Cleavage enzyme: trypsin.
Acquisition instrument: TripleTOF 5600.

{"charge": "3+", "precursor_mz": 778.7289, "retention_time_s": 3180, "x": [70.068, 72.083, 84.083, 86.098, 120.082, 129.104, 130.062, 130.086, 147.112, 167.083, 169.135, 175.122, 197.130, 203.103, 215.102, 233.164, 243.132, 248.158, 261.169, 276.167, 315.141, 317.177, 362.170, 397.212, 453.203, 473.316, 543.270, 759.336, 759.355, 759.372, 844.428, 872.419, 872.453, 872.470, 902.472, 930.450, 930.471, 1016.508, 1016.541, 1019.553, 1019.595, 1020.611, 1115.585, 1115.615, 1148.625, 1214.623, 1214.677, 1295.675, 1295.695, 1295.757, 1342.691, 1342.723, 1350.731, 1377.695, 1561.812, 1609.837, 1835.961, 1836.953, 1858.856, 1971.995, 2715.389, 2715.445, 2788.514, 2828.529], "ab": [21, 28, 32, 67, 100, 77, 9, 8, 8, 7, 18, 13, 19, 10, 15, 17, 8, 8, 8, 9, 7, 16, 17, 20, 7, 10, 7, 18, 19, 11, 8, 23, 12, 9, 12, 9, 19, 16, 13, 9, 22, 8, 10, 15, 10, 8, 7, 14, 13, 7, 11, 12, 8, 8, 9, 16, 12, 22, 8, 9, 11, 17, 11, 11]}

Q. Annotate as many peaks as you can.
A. [(175.122, "y1"), (473.316, "y4"), (902.472, "y7"), (1016.541, "y8"), (1115.585, "y9"), (1214.677, "y10"), (1342.723, "y11"), (930.471, "y15^2"), (215.102, "b2"), (362.170, "b3"), (72.083, "Imm-V"), (86.098, "Imm-L/I"), (120.082, "Imm-F")]

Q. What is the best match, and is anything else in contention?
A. {"VDFIEAMWQVVNWQDVAKR": "99%"}

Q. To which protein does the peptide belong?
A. Superoxide dismutase (SGL43_01606, A0ABM9GUY5), residues 180 to 198 (not unique: other genes encoding it, 1).